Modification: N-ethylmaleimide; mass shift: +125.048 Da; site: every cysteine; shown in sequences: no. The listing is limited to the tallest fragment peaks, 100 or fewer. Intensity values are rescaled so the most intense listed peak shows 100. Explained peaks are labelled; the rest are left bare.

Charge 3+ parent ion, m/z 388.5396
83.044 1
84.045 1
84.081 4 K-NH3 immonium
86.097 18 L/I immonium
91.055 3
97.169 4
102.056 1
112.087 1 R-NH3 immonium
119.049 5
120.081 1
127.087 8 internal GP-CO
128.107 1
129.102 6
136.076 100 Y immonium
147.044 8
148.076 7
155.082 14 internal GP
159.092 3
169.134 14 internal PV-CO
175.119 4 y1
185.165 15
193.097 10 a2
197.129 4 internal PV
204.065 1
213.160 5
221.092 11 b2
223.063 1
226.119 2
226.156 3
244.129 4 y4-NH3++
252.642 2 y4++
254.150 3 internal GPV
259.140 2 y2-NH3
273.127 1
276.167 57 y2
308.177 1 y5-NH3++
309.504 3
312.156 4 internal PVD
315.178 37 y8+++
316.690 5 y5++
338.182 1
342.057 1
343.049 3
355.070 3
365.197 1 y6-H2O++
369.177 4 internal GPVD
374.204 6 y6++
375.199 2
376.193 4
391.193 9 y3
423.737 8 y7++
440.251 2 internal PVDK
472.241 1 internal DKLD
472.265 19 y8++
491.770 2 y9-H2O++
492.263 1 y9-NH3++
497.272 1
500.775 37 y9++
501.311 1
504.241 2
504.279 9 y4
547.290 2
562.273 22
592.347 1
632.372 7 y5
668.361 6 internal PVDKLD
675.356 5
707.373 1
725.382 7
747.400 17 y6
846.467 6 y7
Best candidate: YGPVDKLDTR
Reliability: 0.99
Modified residues: none; Formula: C51H82N14O17; Mass error: -1.1 ppm; Bond coverage: 9 of 9; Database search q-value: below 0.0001; Neutral mass: 1162.597 Da

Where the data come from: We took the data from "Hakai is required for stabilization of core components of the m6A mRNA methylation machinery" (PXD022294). The sample was taken from Drosophila melanogaster. The sample: strain: S2R+; material: cells; genotype: control knockdown (lacZ dsRNA). Protease: trypsin. Recorded with HCD fragmentation (instrument: Q Exactive Plus).